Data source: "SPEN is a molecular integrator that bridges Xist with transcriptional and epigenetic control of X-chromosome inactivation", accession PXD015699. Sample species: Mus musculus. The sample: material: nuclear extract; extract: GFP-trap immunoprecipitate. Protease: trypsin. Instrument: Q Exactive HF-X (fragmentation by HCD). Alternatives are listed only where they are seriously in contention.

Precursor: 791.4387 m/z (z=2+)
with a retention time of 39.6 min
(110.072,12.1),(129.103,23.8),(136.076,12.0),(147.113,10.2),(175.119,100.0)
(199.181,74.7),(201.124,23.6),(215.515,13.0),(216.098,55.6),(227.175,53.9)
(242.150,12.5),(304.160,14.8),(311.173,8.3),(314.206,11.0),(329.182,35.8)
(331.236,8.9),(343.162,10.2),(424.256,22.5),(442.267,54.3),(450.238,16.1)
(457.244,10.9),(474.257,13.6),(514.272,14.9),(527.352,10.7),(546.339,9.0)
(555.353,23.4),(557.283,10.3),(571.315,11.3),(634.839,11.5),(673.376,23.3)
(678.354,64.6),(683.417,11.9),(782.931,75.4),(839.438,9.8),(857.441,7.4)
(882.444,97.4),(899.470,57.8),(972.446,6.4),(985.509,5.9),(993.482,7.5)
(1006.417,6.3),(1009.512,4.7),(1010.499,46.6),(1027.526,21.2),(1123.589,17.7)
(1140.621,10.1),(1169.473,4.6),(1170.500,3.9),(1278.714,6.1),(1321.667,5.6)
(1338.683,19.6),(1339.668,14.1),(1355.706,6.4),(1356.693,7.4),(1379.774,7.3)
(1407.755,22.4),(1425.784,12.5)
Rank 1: LISQIQPEVNRER [0.99]
Modifications: none
Theoretical neutral mass: 1580.8635 Da
Error: -0.4 ppm
Intensity explained: 84%
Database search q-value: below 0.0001
Order not shown by the fragments: P7-E8, V9-R11
Labelled peaks: y1 = 175.119, a2 = 199.181, internal-IS = 201.124, internal-SQ = 216.098, b2 = 227.175, internal-QI = 242.150, y2 = 304.160, internal-ISQ-18 = 311.173, b3 = 314.206, internal-ISQ = 329.182, internal-EVN = 343.162, b4-18 = 424.256, b4 = 442.267, y7^2 = 450.238, internal-SQIQ = 457.244, y8^2 = 514.272, a5 = 527.352, b5 = 555.353, y4-17 = 557.283, y10^2 = 634.839, y5 = 673.376, y11^2 = 678.354, b6 = 683.417, parent-17^2 = 782.931, y7-17 = 882.444, y7 = 899.470, y8-18 = 1009.512, y8-17 = 1010.499, y8 = 1027.526, y9-17 = 1123.589, y9 = 1140.621, b11 = 1278.714, y11-17 = 1338.683, y11 = 1355.706, a12 = 1379.774, b12 = 1407.755